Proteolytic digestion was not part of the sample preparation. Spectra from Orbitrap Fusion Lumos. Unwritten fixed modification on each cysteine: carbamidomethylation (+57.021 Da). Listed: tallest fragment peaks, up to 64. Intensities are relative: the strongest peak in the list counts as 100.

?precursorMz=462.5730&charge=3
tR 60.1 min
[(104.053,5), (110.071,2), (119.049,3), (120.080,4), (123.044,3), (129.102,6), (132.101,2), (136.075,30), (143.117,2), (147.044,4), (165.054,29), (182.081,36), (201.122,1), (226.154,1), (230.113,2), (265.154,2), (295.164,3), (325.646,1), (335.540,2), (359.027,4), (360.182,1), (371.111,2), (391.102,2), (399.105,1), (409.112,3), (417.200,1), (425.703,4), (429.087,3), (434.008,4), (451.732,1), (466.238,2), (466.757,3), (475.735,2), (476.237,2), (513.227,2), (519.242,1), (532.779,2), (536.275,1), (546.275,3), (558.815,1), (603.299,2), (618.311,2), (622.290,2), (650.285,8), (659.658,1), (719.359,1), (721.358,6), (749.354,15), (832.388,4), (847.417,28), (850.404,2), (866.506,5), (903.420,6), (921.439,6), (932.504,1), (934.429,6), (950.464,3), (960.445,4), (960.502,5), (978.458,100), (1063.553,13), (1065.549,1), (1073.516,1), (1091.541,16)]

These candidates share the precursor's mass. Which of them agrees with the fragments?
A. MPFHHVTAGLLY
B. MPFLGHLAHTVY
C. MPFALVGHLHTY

Option: A; peptide: MPFHHVTAGLLY. Looking at matched b and y ions, we get 12 for A, 2 for B and 1 for C.

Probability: 99%
Interpreted peaks: 104.053 = Imm-M, 110.071 = Imm-H, 120.080 = Imm-F, 136.075 = Imm-Y, 182.081 = y_1, 201.122 = int VT, 230.113 = int TAG, 295.164 = y_2, 325.646 = b_5++, 425.703 = b_7++, 513.227 = b_4, 519.242 = int PFHH, 546.275 = b_10++, 618.311 = int PFHHV, 622.290 = a_5, 650.285 = b_5, 719.359 = int PFHHVT, 721.358 = a_6, 749.354 = b_6, 832.388 = b_7-H2O, 850.404 = b_7, 903.420 = b_8-H2O, 921.439 = b_8, 950.464 = a_9, 960.445 = b_9-H2O, 978.458 = b_9, 1063.553 = a_10, 1091.541 = b_10